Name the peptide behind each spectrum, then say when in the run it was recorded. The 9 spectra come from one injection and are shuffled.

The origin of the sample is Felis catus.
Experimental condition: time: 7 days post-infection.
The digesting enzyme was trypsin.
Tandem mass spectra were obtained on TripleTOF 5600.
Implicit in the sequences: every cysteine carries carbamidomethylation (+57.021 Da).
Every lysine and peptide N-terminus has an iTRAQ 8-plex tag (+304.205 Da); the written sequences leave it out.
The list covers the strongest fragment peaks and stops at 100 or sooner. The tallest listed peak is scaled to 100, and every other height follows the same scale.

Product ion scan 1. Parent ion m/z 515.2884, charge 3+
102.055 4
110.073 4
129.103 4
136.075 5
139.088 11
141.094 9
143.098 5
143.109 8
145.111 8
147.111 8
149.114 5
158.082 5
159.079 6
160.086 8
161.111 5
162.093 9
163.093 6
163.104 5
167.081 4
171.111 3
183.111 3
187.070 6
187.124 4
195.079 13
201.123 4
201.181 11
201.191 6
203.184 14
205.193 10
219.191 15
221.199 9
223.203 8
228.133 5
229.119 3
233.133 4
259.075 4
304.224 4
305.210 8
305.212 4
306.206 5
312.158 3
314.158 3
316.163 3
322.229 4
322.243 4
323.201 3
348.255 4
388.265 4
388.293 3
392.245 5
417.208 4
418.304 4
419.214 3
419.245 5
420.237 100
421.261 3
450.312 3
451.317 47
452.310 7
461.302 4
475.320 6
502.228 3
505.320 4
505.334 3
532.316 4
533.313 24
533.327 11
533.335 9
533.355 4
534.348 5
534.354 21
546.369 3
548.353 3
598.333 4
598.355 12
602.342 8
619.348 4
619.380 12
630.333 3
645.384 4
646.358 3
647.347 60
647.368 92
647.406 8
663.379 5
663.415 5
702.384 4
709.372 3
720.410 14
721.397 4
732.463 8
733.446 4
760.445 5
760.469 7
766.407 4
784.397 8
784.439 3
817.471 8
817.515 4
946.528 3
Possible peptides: {"DLNLGEM(ox)K": 0.99}
Fragment annotation: [(451.32, "y1+"), (598.36, "y2+"), (420.24, "b1+"), (533.33, "b2+"), (647.37, "b3+"), (760.45, "b4+"), (817.47, "b5+"), (946.53, "b6+"), (534.35, "y2-CH4SO+"), (709.37, "y3-H2O+"), (766.41, "y4-H2O+"), (630.33, "b3-NH3+"), (392.25, "a1+"), (505.33, "a2+"), (619.38, "a3+"), (102.06, "Imm-E"), (305.21, "tag ion")]
Elution time: 25.1 minutes

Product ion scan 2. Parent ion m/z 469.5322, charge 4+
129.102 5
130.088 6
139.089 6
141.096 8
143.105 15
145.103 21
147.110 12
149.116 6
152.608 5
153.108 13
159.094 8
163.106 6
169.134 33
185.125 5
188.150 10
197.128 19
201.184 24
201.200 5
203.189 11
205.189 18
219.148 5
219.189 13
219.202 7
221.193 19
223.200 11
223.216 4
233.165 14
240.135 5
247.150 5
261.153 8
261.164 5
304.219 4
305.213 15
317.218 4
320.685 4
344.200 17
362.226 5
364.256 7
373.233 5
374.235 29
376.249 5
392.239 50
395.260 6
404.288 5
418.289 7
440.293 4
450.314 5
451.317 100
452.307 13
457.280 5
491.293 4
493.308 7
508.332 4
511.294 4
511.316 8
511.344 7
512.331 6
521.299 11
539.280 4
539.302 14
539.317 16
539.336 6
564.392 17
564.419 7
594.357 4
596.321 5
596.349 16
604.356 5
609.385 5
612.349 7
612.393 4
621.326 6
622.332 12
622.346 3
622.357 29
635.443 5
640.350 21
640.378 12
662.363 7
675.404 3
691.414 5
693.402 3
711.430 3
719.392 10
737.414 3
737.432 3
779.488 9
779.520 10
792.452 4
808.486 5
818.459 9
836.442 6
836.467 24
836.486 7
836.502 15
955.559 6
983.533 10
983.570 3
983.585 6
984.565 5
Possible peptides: {"SFTPVFLGSALK": 0.99}
Fragment annotation: [(451.32, "y1+"), (564.39, "y2+"), (635.44, "y3+"), (779.49, "y5+"), (392.24, "b1+"), (539.32, "b2+"), (640.35, "b3+"), (737.41, "b4+"), (836.49, "b5+"), (983.53, "b6+"), (609.39, "y9-H2O++"), (521.30, "b2-H2O+"), (622.35, "b3-H2O+"), (719.39, "b4-H2O+"), (818.46, "b5-H2O+"), (364.26, "a1+"), (511.32, "a2+"), (808.49, "a5+"), (457.28, "int(PVFL)"), (305.21, "tag ion")]
Elution time: 43.5 minutes

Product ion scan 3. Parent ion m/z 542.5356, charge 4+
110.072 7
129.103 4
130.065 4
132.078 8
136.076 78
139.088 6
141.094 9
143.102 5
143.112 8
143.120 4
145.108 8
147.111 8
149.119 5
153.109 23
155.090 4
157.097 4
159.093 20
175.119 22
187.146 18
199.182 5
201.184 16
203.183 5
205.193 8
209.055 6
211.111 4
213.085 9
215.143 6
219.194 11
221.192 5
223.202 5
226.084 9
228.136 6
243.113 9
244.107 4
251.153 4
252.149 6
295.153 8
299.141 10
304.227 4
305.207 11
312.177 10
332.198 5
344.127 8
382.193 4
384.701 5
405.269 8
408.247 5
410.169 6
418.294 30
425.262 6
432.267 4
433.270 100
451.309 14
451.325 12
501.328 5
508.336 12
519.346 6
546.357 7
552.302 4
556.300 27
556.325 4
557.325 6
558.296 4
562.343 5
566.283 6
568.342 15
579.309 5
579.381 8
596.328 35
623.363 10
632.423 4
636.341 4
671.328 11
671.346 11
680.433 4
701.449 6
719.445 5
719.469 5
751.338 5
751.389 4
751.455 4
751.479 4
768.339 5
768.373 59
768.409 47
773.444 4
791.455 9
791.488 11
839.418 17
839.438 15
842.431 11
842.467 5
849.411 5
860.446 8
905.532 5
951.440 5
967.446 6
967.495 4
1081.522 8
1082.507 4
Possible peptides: {"QYYTLLNQAPDMLHR": 0.99}
Fragment annotation: [(175.12, "y1+"), (312.18, "y2+"), (425.26, "y3+"), (556.30, "y4+"), (671.33, "y5+"), (768.37, "y6+"), (384.70, "y6++"), (839.42, "y7+"), (1081.52, "y9+"), (433.27, "b1+"), (596.33, "b2+"), (860.45, "b4+"), (295.15, "y2-NH3+"), (579.31, "b2-NH3+"), (842.43, "b4-H2O+"), (405.27, "a1+"), (568.34, "a2+"), (213.09, "int(PD)"), (228.14, "int(LN)"), (344.13, "int(PDM)"), (382.19, "int(MLH)"), (110.07, "Imm-H"), (136.08, "Imm-Y")]
Elution time: 40.3 minutes

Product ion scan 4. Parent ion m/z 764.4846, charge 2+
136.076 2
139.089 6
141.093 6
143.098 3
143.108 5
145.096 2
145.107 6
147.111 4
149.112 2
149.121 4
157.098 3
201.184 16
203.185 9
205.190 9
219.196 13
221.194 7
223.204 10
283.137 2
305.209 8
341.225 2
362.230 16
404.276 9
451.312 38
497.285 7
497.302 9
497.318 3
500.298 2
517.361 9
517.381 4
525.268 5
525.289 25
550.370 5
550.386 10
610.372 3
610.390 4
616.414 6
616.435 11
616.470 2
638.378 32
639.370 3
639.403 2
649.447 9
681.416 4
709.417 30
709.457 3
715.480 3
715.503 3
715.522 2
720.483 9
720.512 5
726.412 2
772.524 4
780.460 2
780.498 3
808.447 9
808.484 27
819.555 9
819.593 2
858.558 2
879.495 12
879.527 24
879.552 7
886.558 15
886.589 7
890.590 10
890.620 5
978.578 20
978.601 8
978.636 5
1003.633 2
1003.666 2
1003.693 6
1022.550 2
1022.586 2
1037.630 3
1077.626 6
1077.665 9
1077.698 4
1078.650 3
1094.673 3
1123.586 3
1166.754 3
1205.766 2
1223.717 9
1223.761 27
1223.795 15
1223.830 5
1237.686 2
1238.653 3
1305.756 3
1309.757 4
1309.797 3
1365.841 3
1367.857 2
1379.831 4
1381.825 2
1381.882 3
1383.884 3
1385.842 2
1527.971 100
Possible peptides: {"GYLAVAVVK": 0.99}
Fragment annotation: [(451.31, "y1+"), (550.39, "y2+"), (649.45, "y3+"), (720.48, "y4+"), (819.56, "y5+"), (890.59, "y6+"), (1003.69, "y7+"), (1166.75, "y8+"), (362.23, "b1+"), (525.29, "b2+"), (638.38, "b3+"), (709.42, "b4+"), (808.48, "b5+"), (879.53, "b6+"), (978.60, "b7+"), (1077.67, "b8+"), (497.30, "a2+"), (610.39, "a3+"), (681.42, "a4+"), (1527.97, "precursor+"), (136.08, "Imm-Y"), (305.21, "tag ion")]
Elution time: 33.3 minutes

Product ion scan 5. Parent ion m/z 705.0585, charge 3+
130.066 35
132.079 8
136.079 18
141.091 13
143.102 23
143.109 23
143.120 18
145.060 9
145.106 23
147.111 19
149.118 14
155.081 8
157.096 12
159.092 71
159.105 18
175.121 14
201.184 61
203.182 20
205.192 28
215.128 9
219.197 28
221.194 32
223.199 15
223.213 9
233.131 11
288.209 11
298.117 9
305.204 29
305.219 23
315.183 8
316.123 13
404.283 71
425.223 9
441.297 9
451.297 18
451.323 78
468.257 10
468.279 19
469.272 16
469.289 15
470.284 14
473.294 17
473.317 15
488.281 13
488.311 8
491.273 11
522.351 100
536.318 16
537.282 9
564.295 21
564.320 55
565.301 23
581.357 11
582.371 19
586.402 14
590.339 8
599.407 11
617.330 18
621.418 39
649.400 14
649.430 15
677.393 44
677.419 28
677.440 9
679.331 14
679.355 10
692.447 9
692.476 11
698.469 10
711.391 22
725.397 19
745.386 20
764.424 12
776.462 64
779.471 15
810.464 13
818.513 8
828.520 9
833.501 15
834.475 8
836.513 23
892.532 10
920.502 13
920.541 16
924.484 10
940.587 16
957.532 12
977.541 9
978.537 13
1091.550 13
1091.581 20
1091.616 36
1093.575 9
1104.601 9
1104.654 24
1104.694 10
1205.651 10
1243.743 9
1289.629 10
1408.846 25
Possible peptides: {"VCIVGSGNWGSAVAK": 0.99}
Fragment annotation: [(451.32, "y1+"), (522.35, "y2+"), (621.42, "y3+"), (836.51, "y6+"), (404.28, "b1+"), (564.32, "b2+"), (677.39, "b3+"), (776.46, "b4+"), (833.50, "b5+"), (920.50, "b6+"), (977.54, "b7+"), (1091.58, "b8+"), (818.51, "y6-H2O+"), (536.32, "a2+"), (649.40, "a3+"), (316.12, "int(GSGN)"), (159.09, "Imm-W")]
Elution time: 35.1 minutes

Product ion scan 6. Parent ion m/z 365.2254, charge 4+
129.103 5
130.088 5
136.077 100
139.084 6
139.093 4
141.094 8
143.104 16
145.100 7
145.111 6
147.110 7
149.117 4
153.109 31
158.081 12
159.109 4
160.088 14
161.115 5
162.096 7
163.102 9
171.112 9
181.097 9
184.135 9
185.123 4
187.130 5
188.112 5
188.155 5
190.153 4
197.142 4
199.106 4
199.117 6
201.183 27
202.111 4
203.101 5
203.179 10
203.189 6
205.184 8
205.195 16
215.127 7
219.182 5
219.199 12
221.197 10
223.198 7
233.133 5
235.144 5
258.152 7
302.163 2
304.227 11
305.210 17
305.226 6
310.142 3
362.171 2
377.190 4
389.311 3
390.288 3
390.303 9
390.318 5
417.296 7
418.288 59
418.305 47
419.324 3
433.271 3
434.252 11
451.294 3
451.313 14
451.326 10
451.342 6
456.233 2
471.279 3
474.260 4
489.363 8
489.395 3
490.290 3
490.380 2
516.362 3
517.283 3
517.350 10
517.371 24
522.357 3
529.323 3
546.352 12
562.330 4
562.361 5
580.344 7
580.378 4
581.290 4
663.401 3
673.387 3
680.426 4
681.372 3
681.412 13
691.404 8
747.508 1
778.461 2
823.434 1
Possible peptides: {"IVYPTEK": 0.95}
Fragment annotation: [(451.31, "y1+"), (681.41, "y3+"), (778.46, "y4+"), (517.37, "b2+"), (680.43, "b3+"), (562.36, "y2-H2O+"), (663.40, "y3-H2O+"), (390.30, "a1+"), (489.36, "a2+"), (362.17, "int(YPT)"), (136.08, "Imm-Y"), (305.21, "tag ion")]
Elution time: 26.4 minutes

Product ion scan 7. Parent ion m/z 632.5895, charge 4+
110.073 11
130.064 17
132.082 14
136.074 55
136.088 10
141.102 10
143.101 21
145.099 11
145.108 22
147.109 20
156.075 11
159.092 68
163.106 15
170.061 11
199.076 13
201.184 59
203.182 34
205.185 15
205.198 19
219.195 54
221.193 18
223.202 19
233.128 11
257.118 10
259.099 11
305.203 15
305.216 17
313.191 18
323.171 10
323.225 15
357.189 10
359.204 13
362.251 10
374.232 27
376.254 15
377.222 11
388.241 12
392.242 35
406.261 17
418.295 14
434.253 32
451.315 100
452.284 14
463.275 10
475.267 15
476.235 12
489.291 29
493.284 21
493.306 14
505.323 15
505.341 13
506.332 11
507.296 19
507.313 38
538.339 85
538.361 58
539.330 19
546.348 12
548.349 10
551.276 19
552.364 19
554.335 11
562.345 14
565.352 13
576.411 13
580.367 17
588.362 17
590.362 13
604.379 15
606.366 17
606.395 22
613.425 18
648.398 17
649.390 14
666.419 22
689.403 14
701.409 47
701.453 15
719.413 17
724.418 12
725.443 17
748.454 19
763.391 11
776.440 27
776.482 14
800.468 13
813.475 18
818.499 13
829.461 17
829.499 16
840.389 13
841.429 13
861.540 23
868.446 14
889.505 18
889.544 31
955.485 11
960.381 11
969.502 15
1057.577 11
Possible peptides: {"TTPPQLDSDGTYFVYSK": 0.90}
Fragment annotation: [(451.32, "y1+"), (538.36, "y2+"), (800.47, "y4+"), (406.26, "b1+"), (507.31, "b2+"), (701.41, "b4+"), (829.46, "b5+"), (1057.58, "b7+"), (841.43, "y12-NH3++"), (489.29, "b2-H2O+"), (136.07, "Imm-Y")]
Elution time: 34.5 minutes

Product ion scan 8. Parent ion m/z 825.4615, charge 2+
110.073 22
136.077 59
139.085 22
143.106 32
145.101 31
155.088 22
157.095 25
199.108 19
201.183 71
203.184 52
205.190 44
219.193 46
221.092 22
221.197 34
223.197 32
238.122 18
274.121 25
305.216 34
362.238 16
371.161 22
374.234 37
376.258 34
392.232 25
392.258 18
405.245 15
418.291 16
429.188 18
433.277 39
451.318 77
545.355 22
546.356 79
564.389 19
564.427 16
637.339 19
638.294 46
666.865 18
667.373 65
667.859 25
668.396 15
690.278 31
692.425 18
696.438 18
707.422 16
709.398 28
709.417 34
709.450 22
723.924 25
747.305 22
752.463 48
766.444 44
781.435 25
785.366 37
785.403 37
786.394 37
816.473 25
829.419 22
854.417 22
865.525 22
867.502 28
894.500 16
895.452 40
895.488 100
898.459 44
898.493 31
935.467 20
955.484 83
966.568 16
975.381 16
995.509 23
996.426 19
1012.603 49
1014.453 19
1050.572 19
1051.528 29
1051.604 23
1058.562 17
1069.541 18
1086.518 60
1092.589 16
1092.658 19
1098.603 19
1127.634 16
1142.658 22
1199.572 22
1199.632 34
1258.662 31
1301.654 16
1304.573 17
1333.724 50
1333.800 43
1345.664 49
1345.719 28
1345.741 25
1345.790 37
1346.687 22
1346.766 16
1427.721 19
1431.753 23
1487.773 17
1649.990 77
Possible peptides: {"SMDFIGMIK": 0.99}
Fragment annotation: [(451.32, "y1+"), (564.39, "y2+"), (752.46, "y4+"), (433.28, "y5++"), (1012.60, "y6+"), (1127.63, "y7+"), (1258.66, "y8+"), (785.37, "b4+"), (898.46, "b5+"), (955.48, "b6+"), (1086.52, "b7+"), (1199.63, "b8+"), (816.47, "precursor-H2O++")]
Elution time: 42.6 minutes

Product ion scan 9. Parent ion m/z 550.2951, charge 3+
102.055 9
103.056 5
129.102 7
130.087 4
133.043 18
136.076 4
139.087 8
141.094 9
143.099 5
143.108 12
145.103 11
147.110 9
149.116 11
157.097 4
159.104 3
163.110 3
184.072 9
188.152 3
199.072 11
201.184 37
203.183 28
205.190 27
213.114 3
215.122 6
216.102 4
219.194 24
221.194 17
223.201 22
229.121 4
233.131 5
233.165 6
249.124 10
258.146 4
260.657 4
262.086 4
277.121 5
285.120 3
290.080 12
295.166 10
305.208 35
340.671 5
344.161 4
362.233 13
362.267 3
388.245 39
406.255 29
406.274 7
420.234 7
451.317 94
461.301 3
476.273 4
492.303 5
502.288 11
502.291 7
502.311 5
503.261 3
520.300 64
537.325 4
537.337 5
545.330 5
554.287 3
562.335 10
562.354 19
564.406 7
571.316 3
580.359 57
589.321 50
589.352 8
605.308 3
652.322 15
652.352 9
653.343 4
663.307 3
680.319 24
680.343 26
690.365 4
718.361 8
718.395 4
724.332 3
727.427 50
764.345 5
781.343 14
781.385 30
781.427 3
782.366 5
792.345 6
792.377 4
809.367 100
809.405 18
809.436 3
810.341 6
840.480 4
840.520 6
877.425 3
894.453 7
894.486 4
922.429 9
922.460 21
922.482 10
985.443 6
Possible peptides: {"TNCELFEK": 0.99}
Fragment annotation: [(451.32, "y1+"), (580.36, "y2+"), (727.43, "y3+"), (840.52, "y4+"), (406.26, "b1+"), (520.30, "b2+"), (680.34, "b3+"), (809.37, "b4+"), (922.46, "b5+"), (562.35, "y2-H2O+"), (476.27, "y5-H2O++"), (502.29, "b2-H2O+"), (663.31, "b3-NH3+"), (792.35, "b4-NH3+"), (492.30, "a2+"), (781.39, "a4+"), (102.06, "Imm-E"), (133.04, "Imm-C(cam)")]
Elution time: 28.0 minutes